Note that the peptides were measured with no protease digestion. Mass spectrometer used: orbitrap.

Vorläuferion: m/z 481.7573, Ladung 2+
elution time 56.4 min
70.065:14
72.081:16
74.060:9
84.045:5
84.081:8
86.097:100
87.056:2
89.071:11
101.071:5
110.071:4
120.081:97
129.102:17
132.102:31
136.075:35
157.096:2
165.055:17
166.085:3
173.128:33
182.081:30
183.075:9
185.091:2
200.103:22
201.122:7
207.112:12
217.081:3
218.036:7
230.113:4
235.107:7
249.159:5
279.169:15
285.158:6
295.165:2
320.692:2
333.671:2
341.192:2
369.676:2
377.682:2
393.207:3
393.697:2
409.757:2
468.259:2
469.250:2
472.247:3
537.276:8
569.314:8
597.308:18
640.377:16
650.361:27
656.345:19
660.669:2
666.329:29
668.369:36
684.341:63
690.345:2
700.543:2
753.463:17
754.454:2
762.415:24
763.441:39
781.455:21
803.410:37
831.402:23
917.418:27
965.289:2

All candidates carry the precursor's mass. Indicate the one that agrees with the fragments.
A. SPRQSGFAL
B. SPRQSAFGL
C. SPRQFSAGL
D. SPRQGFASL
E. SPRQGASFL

Candidate E: SPRQGASFL. Matched b and y ions stand at 5 for A, 5 for B, 5 for C, 5 for D and 8 for E.

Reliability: 98%
Assigned peaks:
86.097	imm L/I
120.081	imm F
684.341	b7
803.410	a8
132.102	y1
666.329	b7-18
831.402	b8
656.345	a7
597.308	b6
279.169	y2
70.065	imm P
207.112	int(SF-28)
569.314	a6
235.107	int(SF)
84.045	imm Q-17
101.071	imm Q
157.096	a2
185.091	b2
333.671	b7-18^2
341.192	b3
469.250	b4